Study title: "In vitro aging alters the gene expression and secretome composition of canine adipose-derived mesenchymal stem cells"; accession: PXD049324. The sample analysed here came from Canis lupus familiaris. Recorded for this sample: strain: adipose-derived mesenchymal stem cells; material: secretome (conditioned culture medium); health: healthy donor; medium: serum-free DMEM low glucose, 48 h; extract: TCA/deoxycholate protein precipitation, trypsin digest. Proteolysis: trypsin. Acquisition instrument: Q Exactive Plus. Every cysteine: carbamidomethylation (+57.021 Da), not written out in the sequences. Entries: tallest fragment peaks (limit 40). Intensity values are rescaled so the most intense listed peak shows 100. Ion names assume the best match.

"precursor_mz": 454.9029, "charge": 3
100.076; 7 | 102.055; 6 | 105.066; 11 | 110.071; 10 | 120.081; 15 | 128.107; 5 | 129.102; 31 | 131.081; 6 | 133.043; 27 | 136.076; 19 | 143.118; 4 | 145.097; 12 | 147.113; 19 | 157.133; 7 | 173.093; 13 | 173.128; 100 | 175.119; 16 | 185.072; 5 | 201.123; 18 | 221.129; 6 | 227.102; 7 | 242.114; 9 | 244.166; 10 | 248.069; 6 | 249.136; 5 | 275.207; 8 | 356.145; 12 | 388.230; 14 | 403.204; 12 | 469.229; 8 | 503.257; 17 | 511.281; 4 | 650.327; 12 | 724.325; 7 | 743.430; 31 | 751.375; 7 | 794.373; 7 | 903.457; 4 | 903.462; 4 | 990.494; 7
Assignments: 102.055 (Imm-E) | 129.102 (y1-H2O) | 133.043 (Imm-C(cam)) | 147.113 (y1) | 173.128 (a2) | 201.123 (b2) | 244.166 (a3) | 275.207 (y2) | 356.145 (PEE internal) | 469.229 (PEEL internal) | 743.430 (y6) | 903.462 (y7) | 990.494 (y8)
Interpretation: SLATSCPEELKK (near certain)
Modified residues: only the fixed ones; Chemical formula: C57H99N15O21S; Share of listed intensity explained: 53%; Bonds covered: 6 of 11; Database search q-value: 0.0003; Order not shown by the fragments: S1-L2, A3-T4, P7-L10